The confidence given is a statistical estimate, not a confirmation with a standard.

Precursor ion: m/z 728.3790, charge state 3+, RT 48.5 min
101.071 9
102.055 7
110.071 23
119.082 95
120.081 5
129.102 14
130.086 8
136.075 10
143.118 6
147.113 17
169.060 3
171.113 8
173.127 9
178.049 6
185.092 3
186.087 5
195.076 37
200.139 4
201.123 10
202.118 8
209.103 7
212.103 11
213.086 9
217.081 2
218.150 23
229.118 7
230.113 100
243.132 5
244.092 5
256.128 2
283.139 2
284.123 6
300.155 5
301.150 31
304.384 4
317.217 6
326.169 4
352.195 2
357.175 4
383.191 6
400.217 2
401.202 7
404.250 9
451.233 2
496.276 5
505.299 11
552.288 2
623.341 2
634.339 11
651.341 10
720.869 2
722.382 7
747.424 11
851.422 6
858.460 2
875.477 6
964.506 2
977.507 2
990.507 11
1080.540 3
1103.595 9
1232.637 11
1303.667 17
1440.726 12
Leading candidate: TQAVETLHAEIDQLETSVAK
Match probability: 99%
Alternatives: none in contention
Formula: C93H155N25O35
Theoretical neutral mass: 2182.1117 Da
Precursor mass error: +1.6 ppm
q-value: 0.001
Order not fixed by the main ion series: T1-Q2, E5-L7
Ion assignments:
101.071 9 imm Q
102.055 7 imm E
110.071 23 imm H
119.082 95 unknown
120.081 5 unknown
129.102 14 y1-H2O
130.086 8 y1-NH3
136.075 10 unknown
143.118 6 int. AV-CO
147.113 17 y1
169.060 3 unknown
171.113 8 int. AV
173.127 9 unknown
178.049 6 unknown
185.092 3 unknown
186.087 5 unknown
195.076 37 unknown
200.139 4 y2-H2O
201.123 10 y2-NH3
202.118 8 a2
209.103 7 int. HA
212.103 11 b2-H2O
213.086 9 b2-NH3
217.081 2 unknown
218.150 23 y2
229.118 7 int. VE
230.113 100 b2
243.132 5 int. EI
244.092 5 int. DQ
256.128 2 unknown
283.139 2 b3-H2O
284.123 6 b3-NH3
300.155 5 int. AVE
301.150 31 b3
304.384 4 unknown
317.217 6 y3
326.169 4 unknown
352.195 2 int. TLH
357.175 4 int. IDQ
383.191 6 b4-NH3
400.217 2 b4
401.202 7 int. AVET
404.250 9 y4
451.233 2 int. LHAE
496.276 5 unknown
505.299 11 y5
552.288 2 unknown
623.341 2 unknown
634.339 11 y6
651.341 10 unknown
720.869 2 y13^2
722.382 7 unknown
747.424 11 y7
851.422 6 unknown
858.460 2 y8-NH3
875.477 6 y8
964.506 2 unknown
977.507 2 y18^2
990.507 11 y9
1080.540 3 b10
1103.595 9 y10
1232.637 11 y11
1303.667 17 y12
1440.726 12 y13

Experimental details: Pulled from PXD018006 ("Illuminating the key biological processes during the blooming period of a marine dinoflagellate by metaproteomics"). organism=Prorocentrum donghaiense. Conditions of this sample: material: cells (field phytoplankton); setting: coastal sea, dinoflagellate bloom area; extract: tryptic peptides, high-pH reversed-phase fraction. Digest: trypsin. The fragmentation method was HCD, and the measurements were made on Q Exactive HF.